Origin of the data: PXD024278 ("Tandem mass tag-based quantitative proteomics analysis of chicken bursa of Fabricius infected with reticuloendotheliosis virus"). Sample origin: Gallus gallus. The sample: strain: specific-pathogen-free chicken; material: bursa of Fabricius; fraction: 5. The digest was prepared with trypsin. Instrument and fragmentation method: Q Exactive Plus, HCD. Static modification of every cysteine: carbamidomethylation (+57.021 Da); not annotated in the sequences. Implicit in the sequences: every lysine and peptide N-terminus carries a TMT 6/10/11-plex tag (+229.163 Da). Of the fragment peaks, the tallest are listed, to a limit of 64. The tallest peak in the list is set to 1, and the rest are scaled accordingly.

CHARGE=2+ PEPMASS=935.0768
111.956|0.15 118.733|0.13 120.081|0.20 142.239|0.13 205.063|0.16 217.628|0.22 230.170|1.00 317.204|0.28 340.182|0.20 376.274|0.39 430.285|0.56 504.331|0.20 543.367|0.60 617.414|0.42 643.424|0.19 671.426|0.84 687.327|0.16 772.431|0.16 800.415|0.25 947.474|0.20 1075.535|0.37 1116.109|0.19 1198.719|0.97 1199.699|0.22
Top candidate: SLLQPLELELQK, almost certain, 99%
Modified residues: only the fixed ones
Calculated monoisotopic mass: 1868.1388 Da
Error: +0.1 ppm
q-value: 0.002
From protein: Glucoside xylosyltransferase 1 (GXYLT1, Q5ZKI6)
Location: 390-401
Organism: Gallus gallus
Neutral mass: 1868.139 Da
Ion assignments:
376.274: y1+
504.331: y2+
617.414: y3+
1198.719: y8+
317.204: b1+
430.285: b2+
543.367: b3+
671.426: b4+
230.170: intact tag